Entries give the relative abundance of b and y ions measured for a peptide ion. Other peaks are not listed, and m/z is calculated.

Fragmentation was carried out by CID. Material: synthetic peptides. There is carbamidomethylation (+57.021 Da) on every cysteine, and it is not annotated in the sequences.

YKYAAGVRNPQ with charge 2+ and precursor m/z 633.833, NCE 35
244.129; 24 y2
292.166; 24 b2
307.174; 1 y5(2+)
358.172; 4 y3
371.204; 1 y7(2+)
377.200; 3 b7(2+)
406.722; 2 y8(2+)
455.229; 25 b3
488.254; 27 y9(2+)
514.273; 28 y4
526.266; 21 b4
552.301; 37 y10(2+)
560.799; 67 b10(2+)
597.303; 30 b5
613.342; 46 y5
654.325; 8 b6
670.363; 66 y6
741.400; 47 y7
753.393; 16 b7
812.437; 43 y8
909.494; 13 b8
975.501; 100 y9
1023.537; 25 b9
1103.596; 4 y10
1120.590; 46 b10

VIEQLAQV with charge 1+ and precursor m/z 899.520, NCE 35
470.261; 6 b4
558.325; 3 y5
583.345; 16 b5
654.382; 57 b6
687.367; 4 y6
782.441; 100 b7
800.451; 9 y7

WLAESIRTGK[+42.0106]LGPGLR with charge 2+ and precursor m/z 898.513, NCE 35
288.203; 1 y2
300.171; 8 b2
371.208; 6 b3
442.277; 14 y4
470.782; 1 y9(2+)
499.299; 22 y5
500.250; 6 b4
548.833; 5 y10(2+)
587.282; 2 b5
592.825; 3 b10(2+)
605.375; 8 y11(2+)
612.383; 25 y6
649.367; 100 b11(2+)
677.878; 2 b12(2+)
700.366; 2 b6
713.412; 5 y13(2+)
726.404; 3 b13(2+)
748.931; 8 y14(2+)
754.915; 1 b14(2+)
782.488; 6 y7
805.473; 7 y15(2+)
811.457; 3 b15(2+)
839.510; 37 y8
856.468; 23 b7
940.557; 58 y9
957.515; 5 b8
1014.537; 4 b9
1096.659; 3 y10
1184.642; 23 b10
1209.743; 3 y11
1296.775; 1 y12
1297.726; 32 b11
1354.748; 31 b12
1451.801; 1 b13
1496.854; 1 y14
1508.822; 6 b14
1621.906; 26 b15

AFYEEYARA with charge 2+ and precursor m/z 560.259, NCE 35
219.113; 14 b2
246.156; 9 y2
317.193; 10 y3
369.674; 2 y6(2+)
382.176; 10 b3
451.206; 48 y7(2+)
480.257; 28 y4
511.219; 26 b4
515.735; 100 b8(2+)
524.740; 12 y8(2+)
609.299; 25 y5
640.261; 11 b5
738.342; 27 y6
803.325; 7 b6
874.362; 11 b7
901.405; 58 y7
1030.463; 1 b8

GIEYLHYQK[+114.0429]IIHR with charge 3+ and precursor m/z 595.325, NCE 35
171.113; 2 b2
175.119; 1 y1
300.155; 3 b3
312.178; 6 y2
357.184; 1 b6(2+)
390.746; 3 y5(2+)
425.262; 13 y3
454.775; 1 y6(2+)
463.219; 2 b4
502.745; 3 b8(2+)
536.307; 7 y7(2+)
538.346; 15 y4
576.303; 11 b5
604.836; 15 y8(2+)
623.814; 3 b9(2+)
661.378; 17 y9(2+)
680.356; 4 b10(2+)
713.362; 4 b6
736.898; 3 b11(2+)
742.910; 45 y10(2+)
780.484; 4 y5
805.428; 10 b12(2+)
807.431; 100 y11(2+)
876.425; 2 b7
908.542; 3 y6
1004.484; 8 b8
1071.606; 2 y7

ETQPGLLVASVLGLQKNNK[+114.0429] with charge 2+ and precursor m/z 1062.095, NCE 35
375.199; 7 y2
489.242; 8 y3
564.330; 1 y9(2+)
607.846; 21 y10(2+)
617.337; 22 y4
626.314; 4 b6
692.899; 3 y12(2+)
739.398; 7 b7
745.395; 16 y5
749.441; 2 y13(2+)
805.983; 1 y14(2+)
817.977; 2 b16(2+)
834.494; 2 y15(2+)
838.467; 10 b8
858.479; 13 y6
874.999; 45 b17(2+)
883.020; 100 y16(2+)
909.504; 10 b9
915.501; 71 y7
932.020; 4 b18(2+)
947.049; 8 y17(2+)
996.536; 20 b10
997.573; 8 y18(2+)
1028.585; 47 y8
1095.604; 4 b11
1127.653; 12 y9
1208.688; 11 b12
1214.685; 33 y10
1265.710; 3 b13
1285.722; 49 y11
1378.794; 7 b14
1384.791; 31 y12
1497.875; 17 y13
1506.853; 4 b15
1610.959; 2 y14
1634.948; 2 b16
1667.980; 3 y15
1748.990; 6 b17
1765.033; 12 y16
1863.033; 5 b18

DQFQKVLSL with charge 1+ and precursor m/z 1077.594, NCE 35
391.161; 7 b3
519.220; 15 b4
559.381; 9 y5
647.315; 13 b5
687.440; 5 y6
746.383; 100 b6
834.508; 5 y7
859.467; 94 b7
946.499; 57 b8
962.567; 18 y8

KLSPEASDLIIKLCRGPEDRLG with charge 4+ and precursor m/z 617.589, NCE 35
242.186; 2 b2
329.218; 2 b3
345.224; 3 y3
434.231; 3 y11(3+)
460.251; 2 y4
471.926; 8 y12(3+)
509.621; 3 y13(3+)
530.254; 5 y9(2+)
547.315; 28 y14(3+)
555.314; 1 b5
575.662; 2 b15(3+)
585.658; 2 y15(3+)
586.796; 12 y10(2+)
589.294; 3 y5
638.347; 4 y17(3+)
650.843; 20 y11(2+)
681.362; 4 y18(3+)
707.385; 31 y12(2+)
708.377; 14 b19(3+)
713.712; 100 y19(3+)
743.368; 92 y7
763.927; 11 y13(2+)
780.418; 5 y21(3+)
820.469; 5 y14(2+)
828.410; 9 b8
877.983; 4 y15(2+)
921.499; 8 y16(2+)
941.494; 6 b9
957.017; 14 y17(2+)
1021.539; 7 y18(2+)
1054.578; 4 b10
1070.065; 3 y19(2+)
1167.662; 1 b11

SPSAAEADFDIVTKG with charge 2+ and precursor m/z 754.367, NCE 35
272.124; 5 b3
305.182; 18 y3
343.161; 9 b4
404.250; 27 y4
414.198; 18 b5
483.251; 9 y9(2+)
517.334; 23 y5
543.241; 27 b6
583.290; 5 y11(2+)
614.278; 18 b7
618.809; 9 y12(2+)
632.361; 36 y6
662.325; 18 y13(2+)
710.851; 45 y14(2+)
716.851; 95 b14(2+)
729.305; 32 b8
779.430; 32 y7
876.373; 18 b9
894.457; 55 y8
965.494; 100 y9
991.400; 27 b10
1094.536; 77 y10
1104.484; 45 b11
1165.573; 59 y11
1203.553; 36 b12
1236.611; 23 y12
1304.600; 27 b13
1323.643; 18 y13

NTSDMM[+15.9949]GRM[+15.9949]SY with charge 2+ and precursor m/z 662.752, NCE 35
216.098; 23 b2
269.113; 14 y2
303.130; 2 b3
388.657; 1 y6(2+)
416.149; 12 y3
418.157; 13 b4
454.177; 6 y7(2+)
455.181; 6 b8(2+)
511.691; 7 y8(2+)
528.699; 22 b9(2+)
549.197; 21 b5
555.207; 68 y9(2+)
572.250; 100 y4
605.730; 39 y10(2+)
629.271; 73 y5
696.233; 14 b6
753.254; 4 b7
776.307; 41 y6
907.347; 37 y7
909.355; 25 b8
1022.374; 41 y8
1056.391; 19 b9
1109.406; 81 y9
1143.423; 3 b10

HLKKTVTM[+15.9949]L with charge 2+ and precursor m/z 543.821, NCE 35
251.150; 74 b2
279.137; 14 y2
379.245; 3 b3
380.185; 20 y3
404.756; 8 b7(2+)
418.749; 2 y7(2+)
475.291; 17 y8(2+)
478.273; 55 b8(2+)
479.253; 23 y4
507.340; 13 b4
580.301; 3 y5
608.388; 5 b5
707.456; 20 b6
708.396; 26 y6
808.504; 16 b7
836.491; 100 y7
949.575; 22 y8

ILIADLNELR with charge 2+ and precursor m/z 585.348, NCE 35
175.119; 2 y1
227.175; 38 b2
288.203; 8 y2
340.259; 16 b3
411.297; 10 b4
417.246; 5 y3
472.264; 50 y8(2+)
526.324; 9 b5
528.806; 6 y9(2+)
531.289; 20 y4
639.408; 8 b6
644.373; 13 y5
753.451; 2 b7
759.400; 47 y6
830.437; 76 y7
882.493; 5 b8
943.521; 100 y8
995.577; 4 b9
1056.605; 3 y9